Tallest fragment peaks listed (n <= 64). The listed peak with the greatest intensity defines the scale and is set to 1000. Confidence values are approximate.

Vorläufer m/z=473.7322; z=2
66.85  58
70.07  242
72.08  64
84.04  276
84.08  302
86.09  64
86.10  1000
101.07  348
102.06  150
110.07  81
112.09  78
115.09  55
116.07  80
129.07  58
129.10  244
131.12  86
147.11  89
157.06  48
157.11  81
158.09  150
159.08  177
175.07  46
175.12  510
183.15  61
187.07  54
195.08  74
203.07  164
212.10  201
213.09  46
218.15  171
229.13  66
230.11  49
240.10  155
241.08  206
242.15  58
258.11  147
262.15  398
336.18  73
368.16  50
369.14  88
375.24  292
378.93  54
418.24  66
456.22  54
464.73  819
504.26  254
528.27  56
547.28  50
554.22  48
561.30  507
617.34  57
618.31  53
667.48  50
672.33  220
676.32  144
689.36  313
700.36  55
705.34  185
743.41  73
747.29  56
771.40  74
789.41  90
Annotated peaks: y1 +R = 175.12; y2 +S = 262.15; y3 +I = 375.24; y5 +GE = 561.30; y6 +Q = 689.36; b2 +QE = 258.11; y1-H2O = 157.11; y1-NH3 = 158.09; y6-NH3 = 672.33; y6-H2O(2+) = 336.18; b2-H2O = 240.10; b2-NH3 = 241.08; b3-H2O = 368.16; b3-NH3 = 369.14; b5-H2O = 554.22; a1 = 101.07; a2 = 230.11; internal GE-CO = 159.08; internal GE = 187.07; imm(E-H2O) = 84.04; imm(L/I) = 86.10; imm(E) = 102.06; imm(R-NH3) = 112.09
Match: QEQGEISR, probability 99%
PTMs: none
Chemical formula: C37H63N13O16
Theoretical neutral mass: 945.4516 Da
Precursor mass error: -1.8 ppm
Matched intensity: 54%
Precursor neutral mass: 945.450 Da
Looks chimeric with: RLEEATAR (2+), giving y4 = 418.24; b4 = 528.27; y6 = 676.32; b6 = 700.36; b7 = 771.40; y7 = 789.41

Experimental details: The sample originates from Saccharomyces cerevisiae. Digestion protease: trypsin. These spectra were measured on Q Exactive.